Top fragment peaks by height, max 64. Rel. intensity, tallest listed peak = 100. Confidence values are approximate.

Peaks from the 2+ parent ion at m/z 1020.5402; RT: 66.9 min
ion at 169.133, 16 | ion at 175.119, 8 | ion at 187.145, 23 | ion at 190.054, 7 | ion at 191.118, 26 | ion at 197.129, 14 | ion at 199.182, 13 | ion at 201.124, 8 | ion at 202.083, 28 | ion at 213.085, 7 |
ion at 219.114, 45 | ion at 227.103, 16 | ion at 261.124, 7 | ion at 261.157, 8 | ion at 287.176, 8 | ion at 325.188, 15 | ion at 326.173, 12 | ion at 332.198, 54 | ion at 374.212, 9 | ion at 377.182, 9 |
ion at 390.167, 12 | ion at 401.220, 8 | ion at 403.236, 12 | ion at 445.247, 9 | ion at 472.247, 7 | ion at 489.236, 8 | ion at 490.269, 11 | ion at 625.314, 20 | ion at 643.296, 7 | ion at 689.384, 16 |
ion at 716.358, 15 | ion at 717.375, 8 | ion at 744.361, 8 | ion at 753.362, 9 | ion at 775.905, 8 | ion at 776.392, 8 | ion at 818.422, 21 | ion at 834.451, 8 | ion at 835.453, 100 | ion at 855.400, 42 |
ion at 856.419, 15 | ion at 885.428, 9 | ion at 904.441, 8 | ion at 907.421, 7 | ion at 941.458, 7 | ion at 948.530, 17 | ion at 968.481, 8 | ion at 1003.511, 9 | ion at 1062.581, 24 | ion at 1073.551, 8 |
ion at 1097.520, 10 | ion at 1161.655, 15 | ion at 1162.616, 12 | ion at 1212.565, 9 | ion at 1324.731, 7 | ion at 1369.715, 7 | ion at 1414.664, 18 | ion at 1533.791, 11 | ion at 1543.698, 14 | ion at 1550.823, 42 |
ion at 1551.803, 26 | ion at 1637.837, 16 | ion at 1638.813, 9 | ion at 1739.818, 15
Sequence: AFLASPEYVNLPINGNGK[Label:13C(6)15N(2)]Q
Conf.: high
Alternatives: nothing close
Calculated mass: 2039.0567 Da | Precursor error: +4.5 ppm | Explained intensity: 52% | Protein's organism: Homo sapiens | Neutral mass: 2039.066 Da | Stretches of unproven order: A1-F2, P6-E7, P12-I13, N14-Q19
Fragment ions:
191.118,a2
219.114,b2
227.103,PE internal
325.188,NLP internal
332.198,b3
377.182,YVN internal
390.167,PEY internal
403.236,b4
472.247,b5-H2O
489.236,PEYV internal
490.269,b5
625.314,y6
716.358,b7
775.905,y14++
818.422,y8-NH3
835.453,y8
948.530,y9
1062.581,y10
1161.655,y11
1324.731,y12
1533.791,y14-NH3
1550.823,y14
1637.837,y15

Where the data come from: This one is from Homo sapiens. The study asks how cells tolerate RNA damage caused by the chemotherapeutic nucleoside analogue azacytidine, and identifies RNF25 as a resistance factor and GCN1/GCN2 as mediators of the integrated stress response. Triple-SILAC-labelled HAP1 cells of different genotypes (control AAVS, RNF25, GCN1 or GCN2 knockout) were treated with cytidine or azacytidine for 4 hours. Labels were pooled, and ubiquitylome (diGly) and phosphoproteome enrichments were analysed. Experimental condition: strain: HAP1; material: cells; dose: 5 µM; time: 4 hours; extract: diGly (ubiquitin remnant) peptide enrichment. The sample was digested using trypsin. Spectra were acquired by HCD fragmentation; the instrument was Q Exactive Plus.